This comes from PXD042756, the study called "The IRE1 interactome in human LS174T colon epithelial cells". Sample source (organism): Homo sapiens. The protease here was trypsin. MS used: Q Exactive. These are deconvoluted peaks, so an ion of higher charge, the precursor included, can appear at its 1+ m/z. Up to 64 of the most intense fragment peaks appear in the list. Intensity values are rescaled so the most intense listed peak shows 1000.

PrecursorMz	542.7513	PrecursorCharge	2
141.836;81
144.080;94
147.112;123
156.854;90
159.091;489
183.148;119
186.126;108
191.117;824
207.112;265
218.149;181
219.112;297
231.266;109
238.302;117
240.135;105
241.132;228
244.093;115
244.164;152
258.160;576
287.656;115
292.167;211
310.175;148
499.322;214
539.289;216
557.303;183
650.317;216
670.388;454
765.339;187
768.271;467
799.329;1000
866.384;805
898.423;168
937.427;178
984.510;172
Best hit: FATDGEGYKP
Certainty: almost certain, 99%
Modified residues: none | Molecular formula: C49H69N11O17 | Precursor error: +0.7 ppm | Intensity explained: 34% | Protein match: Spectrin beta chain, non-erythrocytic 1 (SPTBN1, Q01082) | Residues: 594-603 | Peptide ends: one end was not made by the enzyme | Order not fixed by the main ion series: G5-Y8, K9-P10
Peak labels: 244.164 y2+, 650.317 y6+, 765.339 y7+, 866.384 y8+, 937.427 y9+, 219.112 b2+, 191.117 a2+, 292.167 a3+, 244.093 internal GEG